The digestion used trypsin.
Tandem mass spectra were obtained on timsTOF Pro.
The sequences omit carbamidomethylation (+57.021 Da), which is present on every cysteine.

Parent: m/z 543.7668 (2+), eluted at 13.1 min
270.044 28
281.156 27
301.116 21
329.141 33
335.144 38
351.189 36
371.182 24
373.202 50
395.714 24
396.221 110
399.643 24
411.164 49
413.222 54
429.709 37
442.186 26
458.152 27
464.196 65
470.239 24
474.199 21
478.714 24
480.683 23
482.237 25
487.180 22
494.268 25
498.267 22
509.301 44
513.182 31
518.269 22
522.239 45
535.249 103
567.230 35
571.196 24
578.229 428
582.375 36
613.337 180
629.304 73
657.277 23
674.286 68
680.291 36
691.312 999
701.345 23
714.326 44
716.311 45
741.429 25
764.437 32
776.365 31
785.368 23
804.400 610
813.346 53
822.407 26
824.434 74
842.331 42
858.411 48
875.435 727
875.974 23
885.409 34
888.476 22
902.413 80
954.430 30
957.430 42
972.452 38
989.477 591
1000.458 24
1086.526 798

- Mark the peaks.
  335.144 (y2), 464.196 (y3), 578.229 (y4), 691.312 (y5), 804.400 (y6), 875.435 (y7), 989.477 (y8), 396.221 (b4), 509.301 (b5), 674.286 (y5-NH3), 858.411 (y7-NH3), 429.709 (y7-NH3++), 972.452 (y8-NH3), 535.249 (parent-NH3++), 1086.526 (parent)

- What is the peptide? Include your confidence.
  PNAILNECR
ID confidence: almost certain

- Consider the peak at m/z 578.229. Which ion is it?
  The signal at m/z 578.229 corresponds to y4, namely the last 4 residues (NECR), charge 1+.

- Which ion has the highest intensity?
  mz=691.312; ion=y5; description=the last 5 residues (LNECR), charge 1+

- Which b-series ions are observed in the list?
  b4 and b5.